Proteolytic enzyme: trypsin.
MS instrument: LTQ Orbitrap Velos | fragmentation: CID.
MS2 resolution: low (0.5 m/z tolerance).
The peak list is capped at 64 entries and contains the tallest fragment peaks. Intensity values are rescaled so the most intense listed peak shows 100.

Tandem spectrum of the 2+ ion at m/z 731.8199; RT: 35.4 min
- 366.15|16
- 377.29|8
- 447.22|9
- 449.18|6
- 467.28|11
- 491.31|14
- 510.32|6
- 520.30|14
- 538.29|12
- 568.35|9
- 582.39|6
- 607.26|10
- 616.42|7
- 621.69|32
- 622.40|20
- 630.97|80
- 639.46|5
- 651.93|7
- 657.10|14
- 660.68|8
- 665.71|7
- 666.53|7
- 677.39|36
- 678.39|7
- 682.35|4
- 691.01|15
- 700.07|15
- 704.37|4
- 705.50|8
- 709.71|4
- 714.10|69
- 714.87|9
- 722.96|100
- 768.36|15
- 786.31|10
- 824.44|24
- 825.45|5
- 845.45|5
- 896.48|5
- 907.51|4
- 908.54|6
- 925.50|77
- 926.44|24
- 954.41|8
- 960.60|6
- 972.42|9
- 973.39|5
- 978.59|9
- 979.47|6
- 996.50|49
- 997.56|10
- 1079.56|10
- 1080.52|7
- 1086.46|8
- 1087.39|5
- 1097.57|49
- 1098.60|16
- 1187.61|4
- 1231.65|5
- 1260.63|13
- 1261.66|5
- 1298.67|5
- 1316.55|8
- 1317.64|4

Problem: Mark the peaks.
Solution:
* 366.15 = b_3
* 377.29 = y_3
* 449.18 = b_4-H2O
* 467.28 = b_4
* 491.31 = y_4
* 510.32 = a_5
* 520.30 = b_5-H2O
* 538.29 = b_5
* 630.97 = y_10++
* 639.46 = b_6
* 677.39 = y_5
* 678.39 = y_5 13C
* 722.96 = parent-H2O++
* 768.36 = b_7-H2O
* 786.31 = b_7
* 824.44 = y_6
* 825.45 = y_6 13C
* 907.51 = y_7-H2O
* 925.50 = y_7
* 926.44 = y_7 13C
* 954.41 = b_8-H2O
* 972.42 = b_8
* 973.39 = b_8 13C
* 978.59 = y_8-H2O
* 996.50 = y_8
* 997.56 = y_8 13C
* 1079.56 = y_9-H2O
* 1086.46 = b_9
* 1087.39 = b_9 13C
* 1097.57 = y_9
* 1098.60 = y_9 13C
* 1187.61 = b_10
* 1260.63 = y_10
* 1261.66 = y_10 13C
* 1298.67 = b_11-H2O
* 1316.55 = b_11
* 1317.64 = b_11 13C

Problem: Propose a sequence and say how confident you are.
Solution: MAYTATM[+15.9949]WNTEK
Assignment confidence: secure, 99%

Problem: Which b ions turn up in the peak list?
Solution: b3, b4, b5, b6, b7, b8, b9, b10 and b11.

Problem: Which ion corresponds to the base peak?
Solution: The peak at m/z 722.96 belongs to parent-H2O++, i.e. the whole peptide after loss of water.